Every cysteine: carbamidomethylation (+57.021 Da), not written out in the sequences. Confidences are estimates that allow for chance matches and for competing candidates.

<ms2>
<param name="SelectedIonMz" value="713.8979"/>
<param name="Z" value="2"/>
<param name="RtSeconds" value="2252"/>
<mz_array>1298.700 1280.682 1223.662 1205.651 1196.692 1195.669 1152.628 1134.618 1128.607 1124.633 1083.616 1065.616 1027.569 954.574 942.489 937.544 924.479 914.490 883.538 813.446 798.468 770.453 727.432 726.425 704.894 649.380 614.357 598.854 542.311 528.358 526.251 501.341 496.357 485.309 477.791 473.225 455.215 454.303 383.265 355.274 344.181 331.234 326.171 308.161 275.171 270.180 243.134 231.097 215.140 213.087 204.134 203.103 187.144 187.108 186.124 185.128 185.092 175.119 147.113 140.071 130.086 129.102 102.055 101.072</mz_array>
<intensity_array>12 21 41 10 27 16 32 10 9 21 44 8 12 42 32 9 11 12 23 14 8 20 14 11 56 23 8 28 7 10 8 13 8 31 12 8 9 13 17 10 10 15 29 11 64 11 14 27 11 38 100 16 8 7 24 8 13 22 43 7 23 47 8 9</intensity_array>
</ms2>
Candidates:
* ETLEALREPLAGK (prob. 99%)
Elemental formula: C62H107N17O21 | Error: -1.0 ppm | Matched intensity: 82% | Cleavages seen: 11 of 12 | Protein match: Oxidoreductase (FRAAL5173, Q0RFD3) | Location: 90-102 | Order not fixed by the main ion series: P9-L10
Ion assignments: {"a1": 102.055, "y1-H2O": 129.102, "y1-NH3": 130.086, "y1": 147.113, "internal AL": 185.128, "y2-H2O": 186.124, "y2-NH3": 187.108, "internal TL-CO": 187.144, "a2": 203.103, "y2": 204.134, "b2-H2O": 213.087, "internal TL": 215.140, "b2": 231.097, "internal LE": 243.134, "y3": 275.171, "b3-H2O": 326.171, "b3": 344.181, "b4-H2O": 455.215, "b4": 473.225, "y9²⁺": 477.791, "y5": 485.309, "b5-H2O": 526.251, "y10²⁺": 542.311, "y11²⁺": 598.854, "y6": 614.357, "y12²⁺": 649.380, "prec-H2O²⁺": 704.894, "y7": 770.453, "b7": 813.446, "y8": 883.538, "a8": 914.490, "b8-H2O": 924.479, "y9-NH3": 937.544, "b8": 942.489, "y9": 954.574, "y10": 1083.616, "a10": 1124.633, "b10-H2O": 1134.618, "b10": 1152.628, "a11": 1195.669, "y11": 1196.692, "b11-H2O": 1205.651, "b11": 1223.662, "b12": 1280.682}

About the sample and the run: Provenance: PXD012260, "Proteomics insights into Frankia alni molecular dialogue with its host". Material from Frankia alni ACN14a was analysed. Proteolysis: trypsin. The data come from Q Exactive.